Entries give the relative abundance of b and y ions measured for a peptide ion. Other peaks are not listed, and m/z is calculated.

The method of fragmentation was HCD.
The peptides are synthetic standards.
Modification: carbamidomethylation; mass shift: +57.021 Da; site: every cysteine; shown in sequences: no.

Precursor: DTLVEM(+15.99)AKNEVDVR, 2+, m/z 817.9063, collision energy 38
175.119 | 15 y1+
217.082 | 19 b2+
274.187 | 100 y2+
330.166 | 21 b3+
389.214 | 4 y3+
429.234 | 7 b4+
430.235 | 2 y7++
465.754 | 1 y8++
488.283 | 5 y4+
539.271 | 1 y9++
558.277 | 3 b5+
603.793 | 2 y10++
617.325 | 5 y5+
653.327 | 2 y11++
705.312 | 1 b6+
709.869 | 1 y12++
731.368 | 17 y6+
859.463 | 13 y7+
930.500 | 16 y8+
1077.536 | 3 y9+
1206.578 | 6 y10+
1305.647 | 2 y11+
1361.625 | 1 b12+

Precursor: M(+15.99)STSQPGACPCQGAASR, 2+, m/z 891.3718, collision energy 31
175.119 | 1 y1+
235.075 | 18 b2+
262.151 | 3 y2+
333.188 | 3 y3+
336.122 | 7 b3+
404.225 | 1 y4+
423.154 | 3 b4+
461.247 | 6 y5+
551.213 | 8 b5+
616.269 | 24 y12++
680.298 | 1 y13++
776.324 | 1 b8+
846.389 | 29 y8+
936.355 | 1 b9+
1006.419 | 17 y9+
1077.456 | 5 y10+
1134.478 | 6 y11+
1231.531 | 100 y12+
1359.589 | 4 y13+
1446.621 | 5 y14+
1547.669 | 1 y15+

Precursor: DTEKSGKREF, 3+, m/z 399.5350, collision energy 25
166.086 | 76 y1+
217.082 | 15 b2+
226.119 | 7 y3++
362.193 | 7 y6++
426.240 | 50 y7++
451.230 | 20 y3+
490.762 | 100 y8++
516.259 | 11 b9++
541.285 | 58 y9++
723.378 | 23 y6+

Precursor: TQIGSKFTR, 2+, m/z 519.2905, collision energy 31
175.119 | 10 y1+
230.114 | 81 b2+
276.167 | 3 y2+
276.169 | 3 y4++
343.198 | 5 b3+
348.195 | 3 y6++
400.219 | 1 b4+
404.737 | 17 y7++
423.235 | 9 y3+
468.767 | 6 y8++
551.330 | 6 y4+
638.362 | 10 y5+
695.383 | 86 y6+
808.468 | 100 y7+

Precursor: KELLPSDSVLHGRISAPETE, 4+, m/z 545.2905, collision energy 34
148.060 | 100 y1+
249.108 | 27 y2+
258.145 | 10 b2+
291.186 | 1 b5++
371.229 | 13 b3+
435.732 | 1 b8++
475.203 | 1 y4+
478.268 | 2 b13+++
480.243 | 1 y9++
484.313 | 23 b4+
533.265 | 6 y15+++
544.974 | 9 b15+++
568.653 | 13 b16+++
601.004 | 3 b17+++
605.315 | 1 y11++
610.338 | 2 b11++
644.018 | 13 b18+++
677.701 | 1 b19+++
716.899 | 1 b13++
783.425 | 3 b7+
816.957 | 2 b15++
852.476 | 11 b16++
870.457 | 3 b8+
965.523 | 5 b18++
969.525 | 3 b9+
1082.609 | 2 b10+

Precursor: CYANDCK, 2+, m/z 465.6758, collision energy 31
147.113 | 49 y1+
307.143 | 50 y2+
324.101 | 17 b2+
395.138 | 14 b3+
422.170 | 15 y3+
536.213 | 24 y4+
607.250 | 100 y5+
624.208 | 4 b5+
770.314 | 26 y6+

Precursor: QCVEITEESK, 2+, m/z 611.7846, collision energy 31
147.113 | 30 y1+
234.145 | 41 y2+
289.096 | 22 b2+
363.187 | 9 y3+
388.165 | 7 b3+
492.230 | 18 y4+
547.755 | 5 y9++
593.278 | 100 y5+
706.362 | 61 y6+
835.404 | 76 y7+
934.473 | 50 y8+
1094.503 | 13 y9+

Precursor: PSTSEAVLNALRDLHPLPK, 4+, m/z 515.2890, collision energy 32
147.113 | 20 y1+
185.092 | 26 b2+
227.655 | 7 y4++
244.166 | 100 y2+
286.140 | 8 b3+
352.726 | 15 y6++
454.302 | 62 y4+
462.945 | 13 y12+++
502.214 | 25 b5+
573.251 | 57 b6+
637.372 | 71 y11++
672.320 | 21 b7+
677.852 | 44 b13++
693.914 | 98 y12++
743.449 | 33 y13++
778.967 | 41 y14++
843.489 | 21 y15++
887.005 | 31 y16++